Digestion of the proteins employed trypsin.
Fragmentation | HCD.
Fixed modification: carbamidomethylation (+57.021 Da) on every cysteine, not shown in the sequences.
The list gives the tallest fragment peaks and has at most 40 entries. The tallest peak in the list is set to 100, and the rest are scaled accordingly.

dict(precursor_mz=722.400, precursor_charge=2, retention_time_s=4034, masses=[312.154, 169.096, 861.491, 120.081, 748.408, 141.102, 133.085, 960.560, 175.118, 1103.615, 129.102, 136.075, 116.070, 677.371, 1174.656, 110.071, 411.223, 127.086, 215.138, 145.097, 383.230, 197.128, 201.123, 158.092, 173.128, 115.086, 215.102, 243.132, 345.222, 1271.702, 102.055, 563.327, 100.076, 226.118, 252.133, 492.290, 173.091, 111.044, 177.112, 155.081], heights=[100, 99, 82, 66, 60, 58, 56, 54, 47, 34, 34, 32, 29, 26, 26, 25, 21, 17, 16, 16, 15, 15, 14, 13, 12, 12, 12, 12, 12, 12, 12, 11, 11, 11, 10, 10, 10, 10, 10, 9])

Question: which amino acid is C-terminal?
The residue is arginine (R).

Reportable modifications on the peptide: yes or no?
Yes, the peptide carries methylation on E5.

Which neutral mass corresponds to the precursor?
M = (m/z − 1.00728) × 2 = 1442.785 Da.

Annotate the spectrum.
imm. F = 120.081, int. PA-28 = 141.102, a2 = 145.097, b2-18 = 155.081, y1-17 = 158.092, int. PA = 169.096, b2 = 173.091, y1 = 175.118, int. AE(+14.02) = 215.102, int. E(+14.02)V-28 = 215.138, int. E(+14.02)V = 243.132, b3-18 = 252.133, int. PAE(+14.02) = 312.154, y3 = 345.222, int. PAE(+14.02)V = 411.223, y4 = 492.290, y5 = 563.327, y6 = 677.371, y7 = 748.408, y8 = 861.491, y9 = 960.560, y10 = 1103.615, y11 = 1174.656, y12 = 1271.702

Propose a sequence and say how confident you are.
ATPAE(+14.02)VLANAFGLR (high, 90%)

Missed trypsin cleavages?
Missed cleavages: none.

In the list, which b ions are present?
b2.

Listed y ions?
y1, y3, y4, y5, y6, y7, y8, y9, y10, y11 and y12.